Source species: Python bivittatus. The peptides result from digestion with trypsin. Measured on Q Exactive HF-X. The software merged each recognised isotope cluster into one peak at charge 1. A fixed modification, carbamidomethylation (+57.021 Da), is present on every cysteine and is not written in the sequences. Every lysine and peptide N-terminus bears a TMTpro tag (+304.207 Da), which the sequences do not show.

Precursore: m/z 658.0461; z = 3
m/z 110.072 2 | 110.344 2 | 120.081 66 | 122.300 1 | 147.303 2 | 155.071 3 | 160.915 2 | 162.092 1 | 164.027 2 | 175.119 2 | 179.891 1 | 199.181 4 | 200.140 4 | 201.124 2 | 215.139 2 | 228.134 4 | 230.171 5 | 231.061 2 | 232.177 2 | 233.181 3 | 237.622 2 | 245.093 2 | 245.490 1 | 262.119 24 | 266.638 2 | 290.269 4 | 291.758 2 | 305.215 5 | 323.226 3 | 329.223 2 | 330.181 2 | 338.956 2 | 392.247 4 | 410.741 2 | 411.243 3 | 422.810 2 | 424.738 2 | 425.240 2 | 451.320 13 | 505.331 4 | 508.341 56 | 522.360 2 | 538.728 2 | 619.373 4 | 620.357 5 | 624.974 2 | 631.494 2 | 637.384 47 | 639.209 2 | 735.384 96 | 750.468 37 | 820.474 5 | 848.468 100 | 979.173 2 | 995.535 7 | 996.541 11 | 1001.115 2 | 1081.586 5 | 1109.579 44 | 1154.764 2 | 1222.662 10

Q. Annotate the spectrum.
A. 451.320 [y1 +K], 508.341 [y2 +G], 637.384 [y3 +E], 750.468 [y4 +L], 619.373 [y8^2], 392.247 [b1 +S], 505.331 [b2 +L], 620.357 [b3 +D], 735.384 [b4 +D], 848.468 [b5 +I], 995.535 [b6 +F], 1109.579 [b7 +N], 1222.662 [b8 +I], 820.474 [a5], 1081.586 [a7], 200.140 [internal NI-CO], 228.134 [internal NI], 231.061 [internal DD], 262.119 [internal FN], 120.081 [immonium F], 305.215 [tag ion]

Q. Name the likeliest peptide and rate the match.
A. SLDDIFNILEGK
Estimated confidence: 0.99
Other contenders: none